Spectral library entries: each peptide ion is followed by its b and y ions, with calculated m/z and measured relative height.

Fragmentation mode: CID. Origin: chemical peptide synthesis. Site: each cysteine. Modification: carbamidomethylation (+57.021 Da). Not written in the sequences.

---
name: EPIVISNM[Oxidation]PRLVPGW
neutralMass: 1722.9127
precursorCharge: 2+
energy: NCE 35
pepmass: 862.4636
masses: [262.12, 340.19, 359.17, 439.26, 458.24, 486.26, 543.28, 552.34, 571.32, 577.31, 586.80, 633.85, 639.37, 643.34, 683.38, 692.87, 727.42, 731.91, 749.42, 753.41, 760.42, 797.94, 824.48, 900.45, 971.51, 997.50, 1085.56, 1153.60, 1172.59, 1266.69, 1285.67, 1365.76, 1384.74, 1497.82, 1519.83]
heights: [3.6, 0.7, 80.1, 3.0, 2.5, 0.1, 0.2, 4.5, 0.1, 0.2, 0.2, 1.1, 1.0, 1.2, 7.5, 2.0, 1.4, 1.6, 0.5, 1.6, 4.2, 0.9, 27.1, 5.5, 7.6, 0.2, 9.5, 0.9, 43.1, 2.6, 20.3, 100.0, 5.9, 0.7, 0.2]
label: ["y2", "b3", "y3", "b4", "y4", "y8(2+)", "y9(2+)", "b5", "y5", "b10(2+)", "y10(2+)", "b11(2+)", "b6", "y11(2+)", "b12(2+)", "y12(2+)", "y6", "b13(2+)", "y13(2+)", "b7", "b14(2+)", "y14(2+)", "y7", "b8", "y8", "b9", "y9", "b10", "y10", "b11", "y11", "b12", "y12", "y13", "b14"]

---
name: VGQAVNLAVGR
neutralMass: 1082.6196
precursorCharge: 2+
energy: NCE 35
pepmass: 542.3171
masses: [157.10, 175.12, 232.14, 258.17, 285.16, 315.19, 331.21, 356.19, 364.72, 402.25, 455.26, 464.27, 492.78, 515.33, 569.30, 629.37, 682.39, 728.44, 753.43, 799.48, 852.49, 909.52, 927.54, 984.56]
heights: [0.9, 2.7, 44.4, 0.4, 22.2, 0.1, 42.5, 27.0, 0.6, 52.8, 70.5, 33.6, 14.3, 20.3, 6.9, 100.0, 14.5, 63.2, 20.7, 58.0, 33.6, 3.9, 2.6, 5.4]
label: ["b2", "y1", "y2", "y5(2+)", "b3", "y6(2+)", "y3", "b4", "y7(2+)", "y4", "b5", "y9(2+)", "y10(2+)", "y5", "b6", "y6", "b7", "y7", "b8", "y8", "b9", "b10", "y9", "y10"]

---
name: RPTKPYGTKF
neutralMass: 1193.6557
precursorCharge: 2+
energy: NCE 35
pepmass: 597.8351
masses: [254.16, 294.18, 308.16, 355.21, 372.21, 395.23, 420.73, 451.25, 452.25, 471.26, 483.30, 515.30, 519.78, 580.36, 712.37, 743.42, 800.44, 840.46, 901.49, 941.51, 1038.56]
heights: [3.6, 3.6, 0.1, 1.2, 0.7, 0.4, 0.2, 3.8, 5.2, 0.3, 6.7, 100.0, 1.2, 10.2, 4.4, 8.4, 3.5, 1.7, 4.9, 3.2, 2.1]
label: ["b2", "y2", "y5(2+)", "b3", "b6(2+)", "y3", "y7(2+)", "b8(2+)", "y4", "y8(2+)", "b4", "b9(2+)", "y9(2+)", "b5", "y6", "b6", "b7", "y7", "b8", "y8", "y9"]